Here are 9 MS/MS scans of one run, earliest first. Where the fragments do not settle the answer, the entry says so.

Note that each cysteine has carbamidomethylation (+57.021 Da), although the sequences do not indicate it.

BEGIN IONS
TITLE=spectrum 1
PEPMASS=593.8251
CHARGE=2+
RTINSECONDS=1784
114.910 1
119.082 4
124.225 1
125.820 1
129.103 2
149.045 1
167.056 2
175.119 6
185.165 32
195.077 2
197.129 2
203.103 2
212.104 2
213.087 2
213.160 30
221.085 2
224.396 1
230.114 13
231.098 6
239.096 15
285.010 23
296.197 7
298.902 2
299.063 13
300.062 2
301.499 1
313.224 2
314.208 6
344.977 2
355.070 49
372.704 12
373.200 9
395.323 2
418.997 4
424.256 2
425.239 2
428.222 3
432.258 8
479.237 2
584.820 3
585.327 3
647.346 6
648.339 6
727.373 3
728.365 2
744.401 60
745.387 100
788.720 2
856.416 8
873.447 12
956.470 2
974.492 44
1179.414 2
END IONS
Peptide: VLTQPSQ[Deamidated]SAVR [probable]
Matched intensity: 57%; Protein match: Conserved oligomeric Golgi complex subunit 5 (COG5, Q9UP83); Observed mass: 1185.636 Da
Identified fragments: 175.119: y1 | 432.258: y4 | 648.339: y6 | 745.387: y7 | 373.200: y7^2 | 873.447: y8 | 974.492: y9 | 213.160: b2 | 314.208: b3 | 727.373: y7-H2O | 728.365: y7-NH3 | 856.416: y8-NH3 | 428.222: y8-H2O^2 | 479.237: y9-NH3^2 | 296.197: b3-H2O | 424.256: b4-H2O | 425.239: b4-NH3 | 185.165: a2 | 584.820: precursor-H2O^2 | 212.104: int(TQ-H2O) | 230.114: int(TQ) | 585.327: precursor-H2O^2 13C

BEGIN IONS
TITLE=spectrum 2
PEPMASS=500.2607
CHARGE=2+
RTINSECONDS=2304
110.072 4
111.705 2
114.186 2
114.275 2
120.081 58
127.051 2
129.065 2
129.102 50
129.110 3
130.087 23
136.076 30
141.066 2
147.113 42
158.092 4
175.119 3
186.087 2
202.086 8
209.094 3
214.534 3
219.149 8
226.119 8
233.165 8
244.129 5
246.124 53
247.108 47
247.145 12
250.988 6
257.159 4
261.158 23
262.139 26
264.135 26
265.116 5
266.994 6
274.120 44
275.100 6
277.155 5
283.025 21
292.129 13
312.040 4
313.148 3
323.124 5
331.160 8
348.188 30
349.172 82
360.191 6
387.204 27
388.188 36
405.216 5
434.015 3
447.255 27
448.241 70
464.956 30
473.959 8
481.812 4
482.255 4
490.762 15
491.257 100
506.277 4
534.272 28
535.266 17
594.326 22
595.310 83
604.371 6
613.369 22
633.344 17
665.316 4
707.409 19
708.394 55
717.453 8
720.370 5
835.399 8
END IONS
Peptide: QYLFVSN[Deamidated]K [confident]
Matched intensity: 68%; Protein match: Conserved oligomeric Golgi complex subunit 3 (COG3, Q96JB2); Observed mass: 998.507 Da
Identified fragments: 147.113: y1 | 262.139: y2 | 349.172: y3 | 448.241: y4 | 595.310: y5 | 708.394: y6 | 292.129: b2 | 405.216: b3 | 129.102: y1-H2O | 130.087: y1-NH3 | 244.129: y2-H2O | 331.160: y3-H2O | 274.120: b2-H2O | 275.100: b2-NH3 | 387.204: b3-H2O | 388.188: b3-NH3 | 534.272: b4-H2O | 633.344: b5-H2O | 720.370: b6-H2O | 835.399: b7-H2O | 264.135: a2 | 491.257: precursor-H2O^2 | 219.149: int(FV-CO) | 233.165: int(LF-CO) | 247.145: int(FV) | 261.158: int(LF) | 277.155: int(YL) | 120.081: F immonium | 136.076: Y immonium

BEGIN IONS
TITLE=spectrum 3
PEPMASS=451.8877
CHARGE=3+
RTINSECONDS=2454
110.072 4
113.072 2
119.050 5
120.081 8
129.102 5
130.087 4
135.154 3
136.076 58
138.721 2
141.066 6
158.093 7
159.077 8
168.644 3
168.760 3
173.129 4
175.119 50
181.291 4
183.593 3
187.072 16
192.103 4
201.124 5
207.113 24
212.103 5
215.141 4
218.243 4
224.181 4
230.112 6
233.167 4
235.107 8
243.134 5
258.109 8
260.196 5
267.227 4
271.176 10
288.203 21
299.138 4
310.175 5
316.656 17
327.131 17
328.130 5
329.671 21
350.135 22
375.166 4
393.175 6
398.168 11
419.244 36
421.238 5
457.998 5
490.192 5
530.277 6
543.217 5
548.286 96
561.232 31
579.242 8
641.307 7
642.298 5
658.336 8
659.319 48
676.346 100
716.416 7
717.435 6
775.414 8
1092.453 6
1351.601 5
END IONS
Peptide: YADAGTVQEMLR [confident]
Matched intensity: 75%; Protein match: Conserved oligomeric Golgi complex subunit 1 (COG1, Q8WTW3); Observed mass: 1352.641 Da
Identified fragments: 175.119: y1 | 288.203: y2 | 419.244: y3 | 548.286: y4 | 676.346: y5 | 775.414: y6 | 235.107: b2 | 350.135: b3 | 579.242: b6 | 158.093: y1-NH3 | 271.176: y2-NH3 | 530.277: y4-H2O | 658.336: y5-H2O | 659.319: y5-NH3 | 329.671: y5-H2O^2 | 561.232: b6-H2O | 207.113: a2 | 141.066: int(GT-H2O) | 159.077: int(GT) | 173.129: int(TV-CO) | 187.072: int(AD) | 201.124: int(TV) | 212.103: int(AGT-H2O) | 230.112: int(AGT) | 258.109: int(QE) | 136.076: Y immonium

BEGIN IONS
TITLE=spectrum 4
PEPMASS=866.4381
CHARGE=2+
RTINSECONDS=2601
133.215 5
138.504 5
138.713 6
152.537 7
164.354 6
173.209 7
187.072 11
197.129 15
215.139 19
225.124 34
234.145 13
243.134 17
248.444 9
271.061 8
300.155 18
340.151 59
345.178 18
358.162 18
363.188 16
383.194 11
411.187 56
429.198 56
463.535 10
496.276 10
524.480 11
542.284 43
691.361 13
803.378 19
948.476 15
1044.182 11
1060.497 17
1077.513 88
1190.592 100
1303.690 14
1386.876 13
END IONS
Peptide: ELDALLEQQ[Deamidated]NTIESK [possible] or ELDALLEQ[Deamidated]QNTIESK [unlikely] or ELDALLEQQN[Deamidated]TIESK [unlikely]
Same sequence; the site is what is uncertain.
Protein match: Conserved oligomeric Golgi complex subunit 4 (COG4, Q9H9E3); Observed mass: 1730.862 Da
Identified fragments for the leading candidate: 234.145: y2 | 363.188: y3 | 691.361: y6 | 1077.513: y9 | 1190.592: y10 | 1303.690: y11 | 243.134: b2 | 358.162: b3 | 429.198: b4 | 542.284: b5 | 345.178: y3-H2O | 803.378: y7-NH3 | 225.124: b2-H2O | 340.151: b3-H2O | 411.187: b4-H2O | 215.139: a2 | 187.072: int(DA) | 300.155: int(LDA)

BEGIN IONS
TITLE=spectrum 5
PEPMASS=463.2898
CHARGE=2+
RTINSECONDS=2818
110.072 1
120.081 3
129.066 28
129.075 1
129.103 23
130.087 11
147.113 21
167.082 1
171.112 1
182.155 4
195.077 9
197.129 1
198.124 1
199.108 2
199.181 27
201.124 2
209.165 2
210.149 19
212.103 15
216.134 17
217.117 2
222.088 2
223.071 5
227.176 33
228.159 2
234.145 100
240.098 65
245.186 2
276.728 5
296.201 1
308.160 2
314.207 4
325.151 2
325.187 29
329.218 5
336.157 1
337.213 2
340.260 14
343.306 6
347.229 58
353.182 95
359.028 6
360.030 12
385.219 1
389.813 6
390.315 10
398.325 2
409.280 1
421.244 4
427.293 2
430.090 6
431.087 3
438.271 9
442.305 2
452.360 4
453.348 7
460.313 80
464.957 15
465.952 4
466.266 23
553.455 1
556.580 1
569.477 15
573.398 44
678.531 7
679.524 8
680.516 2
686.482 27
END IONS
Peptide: [Gln->pyro-Glu]-QQLLLISK [confident]
Matched intensity: 78%; Protein match: Conserved oligomeric Golgi complex subunit 7 (COG7, P83436); Observed mass: 924.565 Da
Identified fragments: 147.113: y1 | 234.145: y2 | 347.229: y3 | 460.313: y4 | 573.398: y5 | 686.482: y6 | 240.098: b2 | 353.182: b3 | 466.266: b4 | 129.103: y1-H2O | 130.087: y1-NH3 | 216.134: y2-H2O | 217.117: y2-NH3 | 329.218: y3-H2O | 442.305: y4-H2O | 222.088: b2-H2O | 223.071: b2-NH3 | 336.157: b3-NH3 | 212.103: a2 | 325.187: a3 | 438.271: a4 | 199.181: int(LL-CO) | 201.124: int(IS) | 227.176: int(LL) | 314.207: int(LIS) | 340.260: int(LLL) | 427.293: int(LLIS) | 453.348: int(LLLI)

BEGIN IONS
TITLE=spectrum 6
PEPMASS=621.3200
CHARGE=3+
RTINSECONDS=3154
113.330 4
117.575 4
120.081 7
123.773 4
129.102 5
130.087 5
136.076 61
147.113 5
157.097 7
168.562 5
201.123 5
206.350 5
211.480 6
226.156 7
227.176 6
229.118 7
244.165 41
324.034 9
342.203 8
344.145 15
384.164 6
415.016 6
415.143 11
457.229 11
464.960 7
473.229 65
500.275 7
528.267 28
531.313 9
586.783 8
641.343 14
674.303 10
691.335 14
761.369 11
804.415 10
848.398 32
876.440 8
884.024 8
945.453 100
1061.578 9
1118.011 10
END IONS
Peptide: LDDLLAYLPSDDSSLPK [confident]
Matched intensity: 69%; Protein match: Conserved oligomeric Golgi complex subunit 1 (COG1, Q8WTW3); Observed mass: 1860.938 Da
Identified fragments: 147.113: y1 | 244.165: y2 | 531.313: y5 | 761.369: y7 | 848.398: y8 | 945.453: y9 | 473.229: y9^2 | 229.118: b2 | 344.145: b3 | 457.229: b4 | 804.415: b7 | 129.102: y1-H2O | 130.087: y1-NH3 | 226.156: y2-H2O | 201.123: a2 | 227.176: int(LL) | 342.203: int(DLL) | 415.143: int(PSDD) | 136.076: Y immonium

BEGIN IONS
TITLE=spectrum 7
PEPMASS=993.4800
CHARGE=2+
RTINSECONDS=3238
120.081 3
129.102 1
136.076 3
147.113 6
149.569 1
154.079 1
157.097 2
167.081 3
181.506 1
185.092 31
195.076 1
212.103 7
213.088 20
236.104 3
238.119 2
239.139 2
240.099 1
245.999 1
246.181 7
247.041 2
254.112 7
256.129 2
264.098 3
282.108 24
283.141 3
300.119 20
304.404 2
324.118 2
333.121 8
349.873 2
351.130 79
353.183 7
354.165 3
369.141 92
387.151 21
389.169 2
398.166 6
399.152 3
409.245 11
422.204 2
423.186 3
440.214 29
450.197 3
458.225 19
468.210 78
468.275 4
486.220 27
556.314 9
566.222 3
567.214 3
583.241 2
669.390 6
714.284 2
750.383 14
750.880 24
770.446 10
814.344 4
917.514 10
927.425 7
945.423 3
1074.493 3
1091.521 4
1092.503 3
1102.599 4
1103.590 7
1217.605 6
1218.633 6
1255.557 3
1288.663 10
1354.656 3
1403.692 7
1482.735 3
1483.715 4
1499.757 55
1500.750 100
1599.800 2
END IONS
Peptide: DPSSVPN[Deamidated]ADNAFTLFYVK [confident]
Matched intensity: 64%; Protein match: Conserved oligomeric Golgi complex subunit 3 (COG3, Q96JB2); Observed mass: 1984.945 Da
Identified fragments: 147.113: y1 | 246.181: y2 | 409.245: y3 | 556.314: y4 | 669.390: y5 | 770.446: y6 | 917.514: y7 | 1102.599: y9 | 1217.605: y10 | 1288.663: y11 | 1403.692: y12 | 1500.750: y13 | 750.880: y13^2 | 1599.800: y14 | 213.088: b2 | 300.119: b3 | 387.151: b4 | 486.220: b5 | 129.102: y1-H2O | 1482.735: y13-H2O | 1483.715: y13-NH3 | 195.076: b2-H2O | 282.108: b3-H2O | 369.141: b4-H2O | 468.210: b5-H2O | 185.092: a2 | 458.225: a5 | 399.152: int(PN[Deamidated]AD) | 120.081: F immonium | 136.076: Y immonium

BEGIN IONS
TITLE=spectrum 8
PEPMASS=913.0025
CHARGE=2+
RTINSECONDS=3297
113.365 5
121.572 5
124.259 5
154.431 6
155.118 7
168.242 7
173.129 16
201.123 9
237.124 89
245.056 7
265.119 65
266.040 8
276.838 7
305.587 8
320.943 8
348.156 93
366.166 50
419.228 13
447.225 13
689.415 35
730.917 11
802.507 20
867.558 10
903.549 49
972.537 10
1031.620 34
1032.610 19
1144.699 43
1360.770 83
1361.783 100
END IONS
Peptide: TYTVN[Deamidated]TLQTLTSQLLK [confident]
Matched intensity: 84%; Protein match: Conserved oligomeric Golgi complex subunit 3 (COG3, Q96JB2); Observed mass: 1823.990 Da
Identified fragments: 689.415: y6 | 802.507: y7 | 903.549: y8 | 1031.620: y9 | 1144.699: y10 | 1360.770: y12 | 265.119: b2 | 366.166: b3 | 348.156: b3-H2O | 447.225: b4-H2O | 237.124: a2 | 173.129: int(TV-CO) | 201.123: int(TV) | 1361.783: y12 13C

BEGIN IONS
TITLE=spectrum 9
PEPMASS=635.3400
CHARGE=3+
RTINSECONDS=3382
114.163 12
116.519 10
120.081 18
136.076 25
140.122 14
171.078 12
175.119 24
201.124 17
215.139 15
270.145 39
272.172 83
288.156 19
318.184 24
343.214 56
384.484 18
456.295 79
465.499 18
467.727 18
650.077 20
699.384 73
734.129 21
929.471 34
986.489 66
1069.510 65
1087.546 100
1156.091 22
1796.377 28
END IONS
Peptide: TSVLFGLVTGTEN[Deamidated]QLAPR [possible] or TSVLFGLVTGTENQ[Deamidated]LAPR [possible]
Same sequence; the site is what is uncertain.
Protein match: Conserved oligomeric Golgi complex subunit 1 (COG1, Q8WTW3); Observed mass: 1902.998 Da
Identified fragments for the leading candidate: 175.119: y1 | 272.172: y2 | 343.214: y3 | 456.295: y4 | 699.384: y6 | 929.471: y8 | 986.489: y9 | 1087.546: y10 | 288.156: b3 | 1069.510: y10-H2O | 171.078: b2-H2O | 270.145: b3-H2O | 201.124: int(VT) | 318.184: int(LFG) | 120.081: F immonium

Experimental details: This sample is of Homo sapiens origin. Proteolysis was carried out with trypsin. Spectra were acquired by HCD fragmentation.